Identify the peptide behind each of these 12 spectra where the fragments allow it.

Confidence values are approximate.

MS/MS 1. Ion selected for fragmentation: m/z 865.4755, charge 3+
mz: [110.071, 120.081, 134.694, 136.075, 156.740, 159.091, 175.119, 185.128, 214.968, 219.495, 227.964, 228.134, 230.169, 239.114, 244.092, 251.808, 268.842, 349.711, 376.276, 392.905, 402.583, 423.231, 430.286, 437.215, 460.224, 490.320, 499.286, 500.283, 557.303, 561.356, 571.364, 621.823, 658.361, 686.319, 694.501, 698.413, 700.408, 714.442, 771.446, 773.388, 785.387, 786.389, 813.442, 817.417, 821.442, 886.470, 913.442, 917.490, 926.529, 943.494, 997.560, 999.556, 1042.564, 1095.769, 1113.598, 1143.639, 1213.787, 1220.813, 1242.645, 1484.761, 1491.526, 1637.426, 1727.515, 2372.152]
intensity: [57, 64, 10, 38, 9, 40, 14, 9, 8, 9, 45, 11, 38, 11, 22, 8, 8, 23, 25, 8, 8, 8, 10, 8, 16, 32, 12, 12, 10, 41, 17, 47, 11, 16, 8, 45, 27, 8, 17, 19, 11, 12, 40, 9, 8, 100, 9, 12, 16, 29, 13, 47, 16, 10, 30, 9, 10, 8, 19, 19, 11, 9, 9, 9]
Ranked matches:
  (+229.16)-K(+100.02)LEADINELEIALDHANK(+229.16)	90%
Theoretical neutral mass: 2593.4005 Da; Precursor error: +1.6 ppm
Annotation:
376.276  y1
490.320  y2
561.356  y3
698.413  y4
349.711  y4 2+
813.442  y5
926.529  y6
997.560  y7
499.286  y7 2+
571.364  b2
700.408  b3
771.446  b4
886.470  b5
999.556  b6
500.283  b6 2+
1113.598  b7
557.303  b7 2+
1242.645  b8
621.823  b8 2+
1484.761  b10
430.286  a1
185.128  internal-IA
228.134  internal-IN
244.092  internal-NE
437.215  internal-ALDH
110.071  immonium H
230.169  intact tag

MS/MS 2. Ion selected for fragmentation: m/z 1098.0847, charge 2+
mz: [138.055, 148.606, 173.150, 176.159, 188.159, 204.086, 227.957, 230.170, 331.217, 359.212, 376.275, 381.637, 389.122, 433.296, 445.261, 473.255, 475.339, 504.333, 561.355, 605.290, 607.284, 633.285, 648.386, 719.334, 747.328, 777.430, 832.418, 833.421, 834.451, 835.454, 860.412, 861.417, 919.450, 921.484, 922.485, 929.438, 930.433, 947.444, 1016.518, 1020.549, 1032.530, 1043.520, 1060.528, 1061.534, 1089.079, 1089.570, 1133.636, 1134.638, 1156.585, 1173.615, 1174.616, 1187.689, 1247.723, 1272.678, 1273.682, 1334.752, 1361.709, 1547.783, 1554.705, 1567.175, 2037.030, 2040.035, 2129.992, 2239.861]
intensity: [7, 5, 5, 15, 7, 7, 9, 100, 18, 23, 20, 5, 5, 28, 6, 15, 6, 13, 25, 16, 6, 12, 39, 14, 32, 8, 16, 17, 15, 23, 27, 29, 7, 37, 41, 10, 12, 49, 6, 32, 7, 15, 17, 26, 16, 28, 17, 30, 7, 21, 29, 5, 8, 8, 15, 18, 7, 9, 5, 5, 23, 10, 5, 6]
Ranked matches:
  (+229.16)-ENC(+57.02)NLSIIVSGESGAGK(+229.16) via the M+2 peak	99%
Theoretical neutral mass: 2192.1513 Da
Annotation:
376.275  y1
433.296  y2
504.333  y3
561.355  y4
648.386  y5
777.430  y6
834.451  y7
921.484  y8
1020.549  y9
1133.636  y10
359.212  b1
473.255  b2
633.285  b3
747.328  b4
860.412  b5
947.444  b6
1060.528  b7
1173.615  b8
1272.678  b9
929.438  b6-H2O
1156.585  b8-NH3
331.217  a1
445.261  a2
605.290  a3
719.334  a4
832.418  a5
919.450  a6
1032.530  a7
389.122  internal-NC(+57.02)N
230.170  intact tag
833.421  a5 iso1
835.454  y7 iso1
861.417  b5 iso1
922.485  y8 iso1
1061.534  b7 iso1
1134.638  y10 iso1
1174.616  b8 iso1
1273.682  b9 iso1

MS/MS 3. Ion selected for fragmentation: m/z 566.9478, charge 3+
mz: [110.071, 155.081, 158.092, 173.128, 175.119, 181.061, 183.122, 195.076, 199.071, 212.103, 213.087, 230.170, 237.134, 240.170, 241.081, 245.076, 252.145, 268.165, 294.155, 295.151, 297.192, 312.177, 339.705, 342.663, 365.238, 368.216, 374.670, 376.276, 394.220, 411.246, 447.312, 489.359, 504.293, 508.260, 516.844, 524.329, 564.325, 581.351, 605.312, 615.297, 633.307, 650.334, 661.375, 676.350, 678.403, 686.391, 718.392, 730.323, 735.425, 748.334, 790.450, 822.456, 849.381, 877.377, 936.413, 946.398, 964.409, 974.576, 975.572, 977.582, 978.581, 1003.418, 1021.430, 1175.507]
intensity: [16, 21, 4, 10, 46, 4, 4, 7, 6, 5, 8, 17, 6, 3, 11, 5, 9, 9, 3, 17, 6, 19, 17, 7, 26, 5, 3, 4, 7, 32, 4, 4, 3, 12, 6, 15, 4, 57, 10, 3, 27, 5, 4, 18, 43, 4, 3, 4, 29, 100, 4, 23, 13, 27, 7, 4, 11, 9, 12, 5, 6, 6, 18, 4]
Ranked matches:
  (+229.16)-Q(-17.03)EYDESGPGIVHR	70%
  other	30%
Annotation:
175.119  y1
312.177  y2
411.246  y3
524.329  y4
581.351  y5
678.403  y6
339.705  y6 2+
735.425  y7
368.216  y7 2+
822.456  y8
615.297  y11 2+
633.307  b3
748.334  b4
877.377  b5
964.409  b6
1021.430  b7
1175.507  b9
158.092  y1-NH3
295.151  y2-NH3
394.220  y3-NH3
564.325  y5-NH3
661.375  y6-NH3
718.392  y7-NH3
730.323  b4-H2O
946.398  b6-H2O
1003.418  b7-H2O
605.312  a3
849.381  a5
936.413  a6
155.081  internal-GP
212.103  internal-GPG
237.134  internal-VH
245.076  internal-DE
268.165  internal-PGI
504.293  internal-PGIVH
110.071  immonium H
230.170  intact tag

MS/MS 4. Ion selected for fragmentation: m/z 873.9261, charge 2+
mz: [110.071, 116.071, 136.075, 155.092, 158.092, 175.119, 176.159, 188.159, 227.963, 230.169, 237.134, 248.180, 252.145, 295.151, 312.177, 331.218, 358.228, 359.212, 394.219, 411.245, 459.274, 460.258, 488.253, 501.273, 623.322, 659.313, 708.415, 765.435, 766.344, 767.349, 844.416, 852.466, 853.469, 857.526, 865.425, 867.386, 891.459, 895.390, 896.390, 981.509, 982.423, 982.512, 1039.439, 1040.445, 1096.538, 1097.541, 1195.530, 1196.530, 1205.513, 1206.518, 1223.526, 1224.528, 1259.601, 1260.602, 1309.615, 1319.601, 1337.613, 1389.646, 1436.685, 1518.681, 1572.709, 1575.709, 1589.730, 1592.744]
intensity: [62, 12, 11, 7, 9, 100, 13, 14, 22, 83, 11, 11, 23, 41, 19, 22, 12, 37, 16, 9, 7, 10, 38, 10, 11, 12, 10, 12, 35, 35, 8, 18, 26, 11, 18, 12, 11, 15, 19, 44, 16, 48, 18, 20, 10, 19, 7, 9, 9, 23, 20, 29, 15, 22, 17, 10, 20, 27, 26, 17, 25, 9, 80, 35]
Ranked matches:
  (+229.16)-Q(+0.98)EYDESGPSIVHR	90%
Theoretical neutral mass: 1745.8423 Da; Precursor error: -2.7 ppm
Annotation:
175.119  y1
312.177  y2
411.245  y3
708.415  y6
765.435  y7
852.466  y8
981.509  y9
1096.538  y10
1259.601  y11
359.212  b1
488.253  b2
766.344  b4
895.390  b5
982.423  b6
1039.439  b7
1223.526  b9
158.092  y1-NH3
295.151  y2-NH3
394.219  y3-NH3
1205.513  b9-H2O
331.218  a1
460.258  a2
623.322  a3
867.386  a5
1195.530  a9
237.134  internal-VH
110.071  immonium H
136.075  immonium Y
230.169  intact tag
767.349  b4 iso1
982.512  y9 iso1
1040.445  b7 iso1
1196.530  a9 iso1
1224.528  b9 iso1
1260.602  y11 iso1

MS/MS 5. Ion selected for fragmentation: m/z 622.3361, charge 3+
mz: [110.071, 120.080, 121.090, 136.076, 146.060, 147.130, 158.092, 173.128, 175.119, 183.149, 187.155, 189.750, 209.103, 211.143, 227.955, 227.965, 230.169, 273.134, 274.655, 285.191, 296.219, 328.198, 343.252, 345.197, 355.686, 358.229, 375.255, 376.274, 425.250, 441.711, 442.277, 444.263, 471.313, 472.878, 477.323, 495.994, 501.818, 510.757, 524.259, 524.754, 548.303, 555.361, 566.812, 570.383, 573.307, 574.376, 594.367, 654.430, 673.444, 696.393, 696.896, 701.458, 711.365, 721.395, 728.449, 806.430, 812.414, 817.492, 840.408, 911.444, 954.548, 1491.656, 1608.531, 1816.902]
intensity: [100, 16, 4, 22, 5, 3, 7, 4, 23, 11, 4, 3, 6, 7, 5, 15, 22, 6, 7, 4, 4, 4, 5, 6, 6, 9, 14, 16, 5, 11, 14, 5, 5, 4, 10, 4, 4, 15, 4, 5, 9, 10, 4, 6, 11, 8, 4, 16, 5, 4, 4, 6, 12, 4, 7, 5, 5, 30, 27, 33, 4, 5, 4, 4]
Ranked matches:
  (+229.16)-QW(+3.99)YEAHYVLPLGR	90%
Theoretical neutral mass: 1863.9835 Da; Precursor error: +1.6 ppm
Annotation:
175.119  y1
442.277  y4
555.361  y5
654.430  y6
817.492  y7
954.548  y8
358.229  b1
548.303  b2
711.365  b3
840.408  b4
911.444  b5
524.754  b6 2+
158.092  y1-NH3
328.198  y3-NH3
425.250  y4-NH3
812.414  a4
183.149  internal-LP-CO
209.103  internal-AH
211.143  internal-LP
110.071  immonium H
136.076  immonium Y
230.169  intact tag

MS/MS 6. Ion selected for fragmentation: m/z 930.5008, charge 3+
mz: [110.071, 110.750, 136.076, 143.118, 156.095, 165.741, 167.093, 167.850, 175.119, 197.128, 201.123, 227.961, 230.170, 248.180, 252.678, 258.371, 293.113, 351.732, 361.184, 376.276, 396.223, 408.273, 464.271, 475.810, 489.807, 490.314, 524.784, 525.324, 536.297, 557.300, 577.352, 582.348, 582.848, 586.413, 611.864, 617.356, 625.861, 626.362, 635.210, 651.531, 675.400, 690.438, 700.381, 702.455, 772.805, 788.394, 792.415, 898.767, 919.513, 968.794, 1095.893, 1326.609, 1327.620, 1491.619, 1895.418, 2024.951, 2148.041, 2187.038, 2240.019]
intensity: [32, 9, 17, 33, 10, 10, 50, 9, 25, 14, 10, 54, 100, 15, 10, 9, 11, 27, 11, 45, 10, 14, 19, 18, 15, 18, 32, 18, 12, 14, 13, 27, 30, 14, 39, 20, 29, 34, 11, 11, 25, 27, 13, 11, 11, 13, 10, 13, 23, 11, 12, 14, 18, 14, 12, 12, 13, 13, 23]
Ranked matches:
  (+229.16)-K(+229.16)DLYANSVLSGGTTMYPGIADR via the M+2 peak	90%
Theoretical neutral mass: 2786.4679 Da
Annotation:
175.119  y1
361.184  y3
702.455  b2
351.732  b2 2+
408.273  b3 2+
489.807  b4 2+
525.324  b5 2+
582.348  b6 2+
625.861  b7 2+
675.400  b8 2+
136.076  immonium Y
230.170  intact tag
490.314  b4 2+ iso1
582.848  b6 2+ iso1
626.362  b7 2+ iso1

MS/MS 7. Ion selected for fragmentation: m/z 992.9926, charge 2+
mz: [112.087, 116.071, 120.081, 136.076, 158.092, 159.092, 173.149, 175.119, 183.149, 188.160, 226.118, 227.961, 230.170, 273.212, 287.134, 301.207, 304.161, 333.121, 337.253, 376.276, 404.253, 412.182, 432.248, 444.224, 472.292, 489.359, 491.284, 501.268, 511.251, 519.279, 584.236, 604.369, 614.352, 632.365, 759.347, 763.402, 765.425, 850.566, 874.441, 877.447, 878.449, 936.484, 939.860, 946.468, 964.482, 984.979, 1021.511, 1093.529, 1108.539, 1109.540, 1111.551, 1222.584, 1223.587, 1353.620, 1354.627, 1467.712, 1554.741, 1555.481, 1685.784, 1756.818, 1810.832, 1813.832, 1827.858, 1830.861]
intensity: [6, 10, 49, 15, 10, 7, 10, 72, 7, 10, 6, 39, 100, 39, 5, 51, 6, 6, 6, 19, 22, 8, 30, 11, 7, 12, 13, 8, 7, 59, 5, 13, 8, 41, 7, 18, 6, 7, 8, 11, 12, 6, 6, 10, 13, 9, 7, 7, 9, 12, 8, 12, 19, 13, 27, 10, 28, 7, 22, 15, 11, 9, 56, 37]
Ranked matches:
  (+229.16)-AMSIMNSFVND(-18.01)IFER	85%
  other	15%
Theoretical neutral mass: 1983.9749 Da; Precursor error: -2.2 ppm
Annotation:
175.119  y1
304.161  y2
874.441  y7
1021.511  y8
1108.539  y9
1222.584  y10
1353.620  y11
301.207  b1
432.248  b2
519.279  b3
632.365  b4
763.402  b5
877.447  b6
964.482  b7
1111.551  b8
158.092  y1-NH3
287.134  y2-NH3
501.268  b3-H2O
614.352  b4-H2O
946.468  b7-H2O
1093.529  b8-H2O
273.212  a1
404.253  a2
491.284  a3
604.369  a4
936.484  a7
333.121  internal-MNS
112.087  immonium R-NH3
120.081  immonium F
230.170  intact tag
878.449  b6 iso1
1109.540  y9 iso1

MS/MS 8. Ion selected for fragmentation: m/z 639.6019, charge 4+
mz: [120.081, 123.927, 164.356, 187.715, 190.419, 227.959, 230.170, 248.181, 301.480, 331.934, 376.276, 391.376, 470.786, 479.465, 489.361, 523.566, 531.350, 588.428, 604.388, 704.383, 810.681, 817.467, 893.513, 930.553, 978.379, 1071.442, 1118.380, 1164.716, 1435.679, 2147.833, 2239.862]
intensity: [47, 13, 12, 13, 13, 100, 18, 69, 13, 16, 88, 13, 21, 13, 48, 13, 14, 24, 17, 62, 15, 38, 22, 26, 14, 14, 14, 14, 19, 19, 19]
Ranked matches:
  (+229.16)-TMLELLNQLDGFSSTADIK(+229.16) via the M+1 peak	90%
Theoretical neutral mass: 2553.3766 Da
Annotation:
376.276  y1
489.361  y2
604.388  y3
704.383  b4
817.467  b5
930.553  b6
120.081  immonium F
230.170  intact tag

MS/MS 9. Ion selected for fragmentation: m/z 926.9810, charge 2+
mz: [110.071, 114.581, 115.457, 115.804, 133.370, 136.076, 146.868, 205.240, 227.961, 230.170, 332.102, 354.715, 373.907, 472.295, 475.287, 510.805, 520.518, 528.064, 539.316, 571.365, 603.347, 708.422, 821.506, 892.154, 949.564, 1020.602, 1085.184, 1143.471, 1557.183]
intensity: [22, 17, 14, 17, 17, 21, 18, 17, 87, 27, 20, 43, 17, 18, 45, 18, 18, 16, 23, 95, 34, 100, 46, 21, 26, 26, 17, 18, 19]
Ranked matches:
  (+229.16)-EIVHIQAGQC(+57.02)GNQIG	50%
  (+229.16)-EIVHLQAGQC(+57.02)GNQIG	50%
The I/L forms fit the peaks equally well.
Annotation, taking the likeliest candidate:
472.295  b2
571.365  b3
708.422  b4
821.506  b5
949.564  b6
1020.602  b7
510.805  b7 2+
539.316  b8 2+
603.347  b9 2+
332.102  internal-C(+57.02)GN
110.071  immonium H
230.170  intact tag

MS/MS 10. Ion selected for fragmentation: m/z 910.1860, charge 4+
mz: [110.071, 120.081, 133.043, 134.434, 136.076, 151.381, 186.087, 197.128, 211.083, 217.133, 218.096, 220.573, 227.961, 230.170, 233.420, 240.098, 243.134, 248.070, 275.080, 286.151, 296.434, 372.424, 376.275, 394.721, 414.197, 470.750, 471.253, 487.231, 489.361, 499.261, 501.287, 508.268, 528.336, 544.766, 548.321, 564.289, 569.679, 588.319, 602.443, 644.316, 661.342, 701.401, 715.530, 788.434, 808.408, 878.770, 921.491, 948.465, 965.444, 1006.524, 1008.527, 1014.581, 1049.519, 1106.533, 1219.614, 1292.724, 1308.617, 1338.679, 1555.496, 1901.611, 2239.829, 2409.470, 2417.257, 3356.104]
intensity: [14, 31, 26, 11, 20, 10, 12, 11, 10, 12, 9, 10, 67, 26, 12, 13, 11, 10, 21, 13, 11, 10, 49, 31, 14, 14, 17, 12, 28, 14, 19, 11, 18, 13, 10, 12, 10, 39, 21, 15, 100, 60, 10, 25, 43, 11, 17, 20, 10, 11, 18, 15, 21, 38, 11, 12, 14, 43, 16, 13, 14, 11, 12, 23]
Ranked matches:
  (+229.16)-GVDSISC(+57.02)TGMATIC(+57.02)NMGAEIGATTSLFPFNQR via the M+2 peak	85%
  other	15%
Theoretical neutral mass: 3634.7091 Da
Annotation:
564.289  y4
661.342  y5
808.408  y6
921.491  y7
1008.527  y8
1338.679  y12
501.287  b3
588.319  b4
701.401  b5
788.434  b6
948.465  b7
1049.519  b8
1106.533  b9
1308.617  b11
286.151  y2-NH3
644.316  y5-NH3
243.134  internal-EI
248.070  internal-SC(+57.02)
275.080  internal-C(+57.02)N
487.231  internal-PFNQ
120.081  immonium F
133.043  immonium C(cam)
230.170  intact tag

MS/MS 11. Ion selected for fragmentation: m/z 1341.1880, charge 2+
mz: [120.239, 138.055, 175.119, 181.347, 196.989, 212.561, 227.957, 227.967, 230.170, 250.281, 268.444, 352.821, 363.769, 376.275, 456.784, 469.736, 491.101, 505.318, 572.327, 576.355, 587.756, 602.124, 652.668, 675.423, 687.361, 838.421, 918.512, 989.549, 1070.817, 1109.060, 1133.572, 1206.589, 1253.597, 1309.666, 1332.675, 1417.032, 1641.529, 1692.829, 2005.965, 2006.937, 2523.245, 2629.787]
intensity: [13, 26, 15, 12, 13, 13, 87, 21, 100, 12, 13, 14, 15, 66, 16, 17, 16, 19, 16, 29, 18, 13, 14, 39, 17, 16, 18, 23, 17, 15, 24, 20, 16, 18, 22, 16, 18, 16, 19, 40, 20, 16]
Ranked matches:
  (+229.16)-ADRDEASPYAAMLAAQDVAEK(+229.16) via the M+1 peak	90%
Theoretical neutral mass: 2679.3580 Da
Annotation:
376.275  y1
505.318  y2
576.355  y3
675.423  y4
918.512  y6
989.549  y7
687.361  b4
230.170  intact tag

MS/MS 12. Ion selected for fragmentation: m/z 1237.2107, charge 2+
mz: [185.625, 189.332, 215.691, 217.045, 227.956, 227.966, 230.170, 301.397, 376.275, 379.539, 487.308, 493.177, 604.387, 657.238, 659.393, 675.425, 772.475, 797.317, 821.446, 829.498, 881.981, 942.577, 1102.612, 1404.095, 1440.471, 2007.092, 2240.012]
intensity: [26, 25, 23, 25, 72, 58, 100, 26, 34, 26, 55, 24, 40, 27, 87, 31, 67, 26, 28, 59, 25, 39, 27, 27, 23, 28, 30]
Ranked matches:
  (+229.16)-LGSTAIGIC(+57.02)TPEGVVLAVEK(+229.16) via the M+1 peak	90%
Theoretical neutral mass: 2471.4075 Da
Annotation:
376.275  y1
604.387  y3
675.425  y4
487.308  b3
659.393  b5
772.475  b6
829.498  b7
942.577  b8
1102.612  b9
230.170  intact tag

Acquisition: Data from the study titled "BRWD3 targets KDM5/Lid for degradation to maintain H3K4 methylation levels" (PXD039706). Sample species: Drosophila melanogaster. Sample details: material: embryos; time: 18-24 h after egg laying; extract: anti-HA immunoprecipitation; mixed conditions: BRWD3-HA IP and Oregon-R control IP, 3 replicates each. The proteins underwent trypsin digestion. The instrument in this experiment was Orbitrap Fusion; ions were fragmented by HCD.